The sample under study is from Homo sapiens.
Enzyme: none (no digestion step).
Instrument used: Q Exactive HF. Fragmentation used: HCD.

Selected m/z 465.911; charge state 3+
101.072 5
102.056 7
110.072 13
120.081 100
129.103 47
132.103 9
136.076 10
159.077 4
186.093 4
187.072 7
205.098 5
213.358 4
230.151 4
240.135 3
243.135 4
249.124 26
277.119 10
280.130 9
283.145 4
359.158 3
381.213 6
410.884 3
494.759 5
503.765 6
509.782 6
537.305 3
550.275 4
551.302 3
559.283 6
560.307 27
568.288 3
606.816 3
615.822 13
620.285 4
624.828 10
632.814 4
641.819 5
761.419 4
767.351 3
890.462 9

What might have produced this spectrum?
FETKESRKEEL (0.99)

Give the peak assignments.
120.08,Imm-F
560.31,y9 2+
249.12,a2
615.82,y10-H2O 2+
624.83,y10 2+
277.12,b2
132.10,y1
890.46,y7
102.06,Imm-E
509.78,y8 2+
381.21,y6 2+
559.28,b9-H2O 2+
230.15,internal TK
243.14,y2-H2O
761.42,y6
632.81,b10 2+
551.30,y9-H2O 2+
568.29,b9 2+

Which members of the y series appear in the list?
y1, y6, y7, y8, y9 and y10.